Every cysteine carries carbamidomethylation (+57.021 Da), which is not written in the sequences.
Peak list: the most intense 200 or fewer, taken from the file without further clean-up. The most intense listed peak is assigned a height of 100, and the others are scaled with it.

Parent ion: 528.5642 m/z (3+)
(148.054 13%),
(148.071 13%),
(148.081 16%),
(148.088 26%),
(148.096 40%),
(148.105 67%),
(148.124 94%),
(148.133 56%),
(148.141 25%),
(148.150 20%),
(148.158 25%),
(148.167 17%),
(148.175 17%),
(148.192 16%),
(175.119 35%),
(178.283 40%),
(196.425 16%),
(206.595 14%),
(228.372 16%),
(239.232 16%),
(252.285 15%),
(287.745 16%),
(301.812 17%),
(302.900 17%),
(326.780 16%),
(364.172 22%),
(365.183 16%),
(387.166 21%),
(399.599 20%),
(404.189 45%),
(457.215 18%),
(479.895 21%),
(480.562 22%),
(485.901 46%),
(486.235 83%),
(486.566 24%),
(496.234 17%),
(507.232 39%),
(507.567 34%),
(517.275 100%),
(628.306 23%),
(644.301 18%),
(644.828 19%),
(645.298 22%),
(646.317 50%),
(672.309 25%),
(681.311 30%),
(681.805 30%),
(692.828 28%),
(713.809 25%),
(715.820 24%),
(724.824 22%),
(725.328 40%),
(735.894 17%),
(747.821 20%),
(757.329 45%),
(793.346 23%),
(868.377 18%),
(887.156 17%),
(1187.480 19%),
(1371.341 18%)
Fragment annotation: 175.119: y1; 404.189: y3; 517.275: y4; 646.317: y5; 793.346: y6; 644.301: b6; 387.166: y3-NH3; 628.306: y5-H2O; 747.821: y12-H2O^2+; 507.232: precursor-CH4SO^3+; 486.235: internal-ERAE; 507.567: precursor-CH4SO^3+ M+1
Peptide candidates: {"ASERAEM(ox)M(ox)ELNDR": "confident"}
Modifications: oxidation on M7 and oxidation on M8; Precursor mass error: -0.5 ppm; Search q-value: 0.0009; Organism: Homo sapiens; Observed mass: 1582.671 Da

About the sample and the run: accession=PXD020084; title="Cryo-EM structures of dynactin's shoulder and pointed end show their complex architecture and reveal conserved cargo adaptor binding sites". Taxonomy: Homo sapiens. The sample: run type: fraction series; material: purified dynactin complex from brain; treatment: BS3 crosslinking; dose: 1.5 mM BS3; time: 2 hours crosslinking at 4 °C; extract: strong cation exchange crosslink enrichment; fraction: SCX fractions 18-19. The enzyme used for digestion was trypsin. Measured on Orbitrap Fusion Lumos.